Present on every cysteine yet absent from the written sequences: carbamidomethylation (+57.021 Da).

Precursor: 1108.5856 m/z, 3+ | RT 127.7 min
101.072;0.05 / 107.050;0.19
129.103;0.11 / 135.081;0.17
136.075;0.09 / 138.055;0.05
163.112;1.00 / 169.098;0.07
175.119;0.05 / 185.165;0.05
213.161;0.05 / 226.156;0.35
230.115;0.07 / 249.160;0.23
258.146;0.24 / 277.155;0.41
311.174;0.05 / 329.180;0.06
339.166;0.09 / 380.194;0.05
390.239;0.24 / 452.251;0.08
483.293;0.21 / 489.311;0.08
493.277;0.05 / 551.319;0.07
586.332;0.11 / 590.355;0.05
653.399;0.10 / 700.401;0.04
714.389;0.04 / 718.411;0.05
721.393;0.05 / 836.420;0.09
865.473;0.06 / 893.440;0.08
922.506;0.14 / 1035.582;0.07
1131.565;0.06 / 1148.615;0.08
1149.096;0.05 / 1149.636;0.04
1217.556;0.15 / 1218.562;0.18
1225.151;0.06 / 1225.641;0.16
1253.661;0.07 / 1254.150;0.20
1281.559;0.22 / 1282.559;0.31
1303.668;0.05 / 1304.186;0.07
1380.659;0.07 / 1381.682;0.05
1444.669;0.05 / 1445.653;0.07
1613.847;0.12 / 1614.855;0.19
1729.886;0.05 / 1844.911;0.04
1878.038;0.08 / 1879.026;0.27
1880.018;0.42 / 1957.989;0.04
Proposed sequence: YIIVTQVGPGPQ(+0.98)ILDDPCAHLLGPDGLPKPAA - 45%; anything else - 55%
Observed mass: 3322.735 Da
Labelled peaks:
277.155 b2
258.146 y3
390.239 b3
249.160 a2
483.293 y5
1614.855 y16 13C
922.506 y10
1613.847 y16
653.399 y7
136.075 Imm-Y
489.311 b4
1035.582 y11
329.180 int(VTQ)
865.473 y9
311.174 int(VGPG)
718.411 b6
590.355 b5
1303.668 y26++
101.072 Imm-Q
700.401 b6-H2O

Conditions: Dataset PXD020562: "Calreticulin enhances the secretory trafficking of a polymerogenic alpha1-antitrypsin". Sample source (organism): Homo sapiens. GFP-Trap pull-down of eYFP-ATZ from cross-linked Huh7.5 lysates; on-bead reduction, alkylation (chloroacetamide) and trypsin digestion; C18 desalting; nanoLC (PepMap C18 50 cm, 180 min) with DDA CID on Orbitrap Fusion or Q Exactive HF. Sample details: strain: Huh7.5; material: hepatoma cells; treatment: transfected with eYFP-ATZ; extract: GFP-Trap pull-down of eYFP-ATZ. The enzyme used for digestion was trypsin. The experiment used HCD for fragmentation.